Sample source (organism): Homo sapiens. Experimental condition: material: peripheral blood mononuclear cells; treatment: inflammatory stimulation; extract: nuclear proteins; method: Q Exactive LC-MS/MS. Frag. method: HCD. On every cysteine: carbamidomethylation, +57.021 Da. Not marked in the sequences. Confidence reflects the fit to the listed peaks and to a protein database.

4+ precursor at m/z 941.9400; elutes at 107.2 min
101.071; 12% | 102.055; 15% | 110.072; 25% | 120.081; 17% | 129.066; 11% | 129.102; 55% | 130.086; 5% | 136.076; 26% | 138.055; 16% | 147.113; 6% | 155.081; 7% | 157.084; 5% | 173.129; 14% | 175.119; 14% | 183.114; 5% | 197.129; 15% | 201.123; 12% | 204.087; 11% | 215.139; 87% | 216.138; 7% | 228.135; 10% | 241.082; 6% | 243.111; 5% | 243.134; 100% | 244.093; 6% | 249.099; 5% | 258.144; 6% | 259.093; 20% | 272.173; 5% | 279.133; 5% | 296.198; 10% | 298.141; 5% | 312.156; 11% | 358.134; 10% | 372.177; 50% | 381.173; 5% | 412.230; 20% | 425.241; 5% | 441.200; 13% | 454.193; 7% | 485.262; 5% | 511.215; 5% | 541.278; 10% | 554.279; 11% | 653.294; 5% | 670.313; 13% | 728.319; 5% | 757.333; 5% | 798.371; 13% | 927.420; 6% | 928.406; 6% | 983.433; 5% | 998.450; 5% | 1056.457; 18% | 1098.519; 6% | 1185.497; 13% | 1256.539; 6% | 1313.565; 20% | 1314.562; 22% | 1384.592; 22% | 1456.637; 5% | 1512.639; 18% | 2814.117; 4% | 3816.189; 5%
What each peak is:
101.07	immonium Q
102.06	immonium E
110.07	immonium H
129.07	internal GA
129.10	y1-H2O+
130.09	y1-NH3+
147.11	y1+
155.08	internal GP
173.13	internal LS-CO
183.11	internal LS-H2O
201.12	internal LS
215.14	a2+
228.14	internal VQ
241.08	internal EE-H2O
243.13	b2+
244.09	internal QD
258.14	y2-NH3+
259.09	internal EE
358.13	internal QDN
372.18	b3+
412.23	y3+
485.26	b4+
541.28	y4+
554.28	b5-H2O+
653.29	y5-NH3+
670.31	y5+
728.32	y13++
798.37	y6+
927.42	y7+
983.43	y18-NH3++
1056.46	y8+
1185.50	y9+
1256.54	y10+
1313.57	y11+
1314.56	y11+ isotope
1384.59	y12+
1512.64	y14+
Putative peptide: LEELSLSKEGPGPEDTVQDNLGAAGAEEEQEEHQK via the M+1 peak
P(correct): 45%
Lower-ranked matches: LEELSLSKEGPGPEDTVQDN(+0.98)LGAAGAEEEQEEHQK 40%; something unlisted 15%